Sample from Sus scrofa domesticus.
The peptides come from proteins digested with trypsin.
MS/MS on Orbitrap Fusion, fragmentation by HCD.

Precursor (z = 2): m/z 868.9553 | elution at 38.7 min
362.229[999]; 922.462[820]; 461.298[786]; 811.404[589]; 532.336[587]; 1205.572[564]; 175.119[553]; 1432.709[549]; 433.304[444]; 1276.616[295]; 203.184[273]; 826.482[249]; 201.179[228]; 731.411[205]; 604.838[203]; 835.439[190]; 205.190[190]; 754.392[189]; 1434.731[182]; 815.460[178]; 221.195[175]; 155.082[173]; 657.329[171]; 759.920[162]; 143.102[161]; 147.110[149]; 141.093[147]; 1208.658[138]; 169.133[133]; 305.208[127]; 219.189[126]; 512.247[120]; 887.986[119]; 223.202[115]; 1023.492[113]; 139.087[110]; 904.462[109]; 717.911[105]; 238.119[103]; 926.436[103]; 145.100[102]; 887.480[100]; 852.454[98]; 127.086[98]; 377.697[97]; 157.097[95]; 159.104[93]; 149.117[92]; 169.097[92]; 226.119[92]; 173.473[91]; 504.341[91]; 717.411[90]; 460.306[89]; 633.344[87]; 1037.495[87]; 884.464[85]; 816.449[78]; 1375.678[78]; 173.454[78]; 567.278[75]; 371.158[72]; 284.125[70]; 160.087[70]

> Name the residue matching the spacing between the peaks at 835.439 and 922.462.
The two peaks differ by 87.023; this matches serine (S), residue mass 87.032.

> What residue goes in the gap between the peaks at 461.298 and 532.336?
The peaks are 71.038 apart, matching alanine (A) with residue mass 71.037.

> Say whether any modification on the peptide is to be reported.
Yes, the peptide is modified: an iTRAQ 8-plex tag on the N-terminus.

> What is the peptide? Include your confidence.
[+304.2054]-GVAPADSPVVYSDR (almost certain, 99%)

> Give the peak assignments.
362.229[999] [b1]; 922.462[820] [y8]; 461.298[786] [b2]; 811.404[589] [unassigned]; 532.336[587] [b3]; 1205.572[564] [y11]; 175.119[553] [y1]; 1432.709[549] [unassigned]; 433.304[444] [a2]; 1276.616[295] [y12]; 203.184[273] [unassigned]; 826.482[249] [unassigned]; 201.179[228] [unassigned]; 731.411[205] [unassigned]; 604.838[203] [unassigned]; 835.439[190] [y7]; 205.190[190] [unassigned]; 754.392[189] [unassigned]; 1434.731[182] [unassigned]; 815.460[178] [b6]; 221.195[175] [unassigned]; 155.082[173] [unassigned]; 657.329[171] [unassigned]; 759.920[162] [unassigned]; 143.102[161] [unassigned]; 147.110[149] [unassigned]; 141.093[147] [unassigned]; 1208.658[138] [unassigned]; 169.133[133] [unassigned]; 305.208[127] [unassigned]; 219.189[126] [unassigned]; 512.247[120] [unassigned]; 887.986[119] [unassigned]; 223.202[115] [unassigned]; 1023.492[113] [unassigned]; 139.087[110] [unassigned]; 904.462[109] [y8-H2O]; 717.911[105] [unassigned]; 238.119[103] [unassigned]; 926.436[103] [unassigned]; 145.100[102] [unassigned]; 887.480[100] [unassigned]; 852.454[98] [unassigned]; 127.086[98] [unassigned]; 377.697[97] [unassigned]; 157.097[95] [unassigned]; 159.104[93] [unassigned]; 149.117[92] [unassigned]; 169.097[92] [int AP]; 226.119[92] [unassigned]; 173.473[91] [unassigned]; 504.341[91] [a3]; 717.411[90] [unassigned]; 460.306[89] [unassigned]; 633.344[87] [unassigned]; 1037.495[87] [y9]; 884.464[85] [b7-H2O]; 816.449[78] [unassigned]; 1375.678[78] [y13]; 173.454[78] [unassigned]; 567.278[75] [int PADSPV]; 371.158[72] [int PADS]; 284.125[70] [int PAD]; 160.087[70] [unassigned]

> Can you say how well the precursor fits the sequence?
We calculate m/z 868.9597, so the error is -5.0 ppm.

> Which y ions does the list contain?
y1, y7, y8, y9, y11, y12 and y13.